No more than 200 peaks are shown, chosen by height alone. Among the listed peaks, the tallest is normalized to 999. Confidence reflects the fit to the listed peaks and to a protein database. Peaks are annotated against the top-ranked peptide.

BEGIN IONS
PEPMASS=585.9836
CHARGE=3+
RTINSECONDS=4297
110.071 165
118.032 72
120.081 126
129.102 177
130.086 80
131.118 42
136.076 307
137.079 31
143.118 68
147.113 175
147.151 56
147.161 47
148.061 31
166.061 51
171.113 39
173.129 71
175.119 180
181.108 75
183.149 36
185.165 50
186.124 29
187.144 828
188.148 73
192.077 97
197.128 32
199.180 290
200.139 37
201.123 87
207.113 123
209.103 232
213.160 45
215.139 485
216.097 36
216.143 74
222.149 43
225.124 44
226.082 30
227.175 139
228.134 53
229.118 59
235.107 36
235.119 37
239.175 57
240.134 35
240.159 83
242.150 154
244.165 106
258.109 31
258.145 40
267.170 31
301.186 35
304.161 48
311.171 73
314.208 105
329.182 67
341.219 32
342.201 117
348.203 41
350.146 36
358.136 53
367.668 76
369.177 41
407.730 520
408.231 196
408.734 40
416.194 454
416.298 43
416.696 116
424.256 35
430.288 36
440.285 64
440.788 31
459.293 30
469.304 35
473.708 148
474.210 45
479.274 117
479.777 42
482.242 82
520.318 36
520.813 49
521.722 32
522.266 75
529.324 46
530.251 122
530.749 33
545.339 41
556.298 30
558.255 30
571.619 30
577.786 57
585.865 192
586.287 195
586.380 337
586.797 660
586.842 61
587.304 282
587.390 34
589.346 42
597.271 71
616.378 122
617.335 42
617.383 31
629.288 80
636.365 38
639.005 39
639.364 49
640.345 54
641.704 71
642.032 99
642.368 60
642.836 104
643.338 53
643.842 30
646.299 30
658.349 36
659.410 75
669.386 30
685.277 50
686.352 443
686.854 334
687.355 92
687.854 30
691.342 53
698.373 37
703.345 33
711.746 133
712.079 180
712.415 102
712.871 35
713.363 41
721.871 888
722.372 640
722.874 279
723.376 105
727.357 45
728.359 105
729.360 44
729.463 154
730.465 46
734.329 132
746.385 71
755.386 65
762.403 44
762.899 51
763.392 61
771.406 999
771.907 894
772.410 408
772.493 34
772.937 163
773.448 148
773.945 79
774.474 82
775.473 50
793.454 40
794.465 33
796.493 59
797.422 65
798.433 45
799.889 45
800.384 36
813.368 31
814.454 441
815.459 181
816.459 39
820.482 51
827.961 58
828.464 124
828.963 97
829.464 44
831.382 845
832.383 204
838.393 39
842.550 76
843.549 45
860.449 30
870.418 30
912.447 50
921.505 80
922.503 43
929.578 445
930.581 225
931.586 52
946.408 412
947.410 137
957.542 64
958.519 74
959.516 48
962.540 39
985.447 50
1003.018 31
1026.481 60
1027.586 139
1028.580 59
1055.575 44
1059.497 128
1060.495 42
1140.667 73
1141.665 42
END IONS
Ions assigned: y1 +R (175.119) | y3 +VR (430.288) | y7 (814.454) | y7++ (407.730) | y9++ +ND (522.266) | y11++ +IQ (642.836) | y12++ +S (686.352) | y13++ +A (721.871) | y14++ +V (771.406) | b2 +TL (215.139) | b3 +V (314.208) | y7-NH3 (797.422) | y8-NH3 (912.447) | y10-NH3++ (577.786) | y13-H2O++ (712.871) | y13-NH3++ (713.363) | y14-H2O++ (762.403) | y14-NH3++ (762.899) | b2-H2O (197.128) | a2 (187.144) | int. VAS-H2O (240.134) | int. VAS (258.145) | int. SIQ-H2O (311.171) | int. SIQ (329.182) | int. QND (358.136) | int. PSAEVR (640.345) | a2 isotope (188.148) | b2 isotope (216.143) | y7++ isotope (408.231) | y7++ 2nd isotope (408.734) | y11++ isotope (643.338) | y11++ 2nd isotope (643.842) | y12++ isotope (686.854) | y12++ 2nd isotope (687.355) | y12++ 3rd isotope (687.854) | y13++ isotope (722.372) | y13++ 2nd isotope (722.874) | y13++ 3rd isotope (723.376) | y14++ isotope (771.907) | y14++ 2nd isotope (772.410) | y7-NH3 isotope (798.433) | y7 isotope (815.459) | y7 2nd isotope (816.459)
Possible peptides:
1. TLVASIQNDPSAEVRR | near certain
Formula: C73H126N24O26; Calculated monoisotopic mass: 1754.9275 Da; Intensity explained: 39%; Cleavages seen: 8 of 15; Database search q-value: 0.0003; Protein match: Condensin complex subunit 3 (YCG1, Q06680); Species: Saccharomyces cerevisiae

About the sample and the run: Taxon: Saccharomyces cerevisiae. Sample details: material: recombinant full-length Sgo1 with condensin holo-complex; treatment: BS3 crosslinking; extract: gel band, GluC then trypsin digest. Protease: trypsin. Run on Orbitrap Fusion Lumos.